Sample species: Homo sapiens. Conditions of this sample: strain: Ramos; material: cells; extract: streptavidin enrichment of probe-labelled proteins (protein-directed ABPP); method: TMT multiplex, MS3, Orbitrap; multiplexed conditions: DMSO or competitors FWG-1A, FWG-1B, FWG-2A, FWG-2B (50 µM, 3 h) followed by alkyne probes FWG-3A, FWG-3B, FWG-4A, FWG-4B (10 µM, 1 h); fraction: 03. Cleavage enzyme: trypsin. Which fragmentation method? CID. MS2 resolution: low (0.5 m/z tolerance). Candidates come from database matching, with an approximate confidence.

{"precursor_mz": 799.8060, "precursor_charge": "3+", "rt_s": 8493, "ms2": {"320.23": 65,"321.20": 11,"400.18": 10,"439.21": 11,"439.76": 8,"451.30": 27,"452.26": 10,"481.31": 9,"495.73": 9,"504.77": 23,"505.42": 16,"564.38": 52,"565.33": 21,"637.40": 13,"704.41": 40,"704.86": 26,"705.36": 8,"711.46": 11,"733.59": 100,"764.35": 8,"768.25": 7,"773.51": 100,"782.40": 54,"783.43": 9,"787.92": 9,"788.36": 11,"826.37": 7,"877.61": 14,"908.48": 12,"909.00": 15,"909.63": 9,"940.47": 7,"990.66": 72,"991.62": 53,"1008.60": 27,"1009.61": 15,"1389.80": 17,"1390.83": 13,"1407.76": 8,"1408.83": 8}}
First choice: (tmtpro)-FILQAIPSSQPM(ox)TVLK(tmtpro)
Estimated confidence: 0.99
Theoretical neutral mass: 2396.3998 Da
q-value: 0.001
Source protein: ETS-related transcription factor Elf-1 (ELF1, P32519)
Location: 466-481
Protein's organism: Homo sapiens
Observed mass: 2396.396 Da
Order not shown by the fragments: F1-A5, P7-Q10, P11-M12, T13-V14
Fragment annotation: {"439.76": "b5++", "451.30": "y1+", "504.77": "y6++", "564.38": "y2+", "704.41": "y10++", "764.35": "y4+", "787.92": "y12-NH3++ or y12-H2O++", "877.61": "b5+", "990.66": "b6+", "991.62": "b6+ isotope", "1008.60": "y6+", "1009.61": "y6+ isotope", "1389.80": "b10+", "1390.83": "b10+ isotope", "1407.76": "y10+", "1408.83": "y10+ isotope"}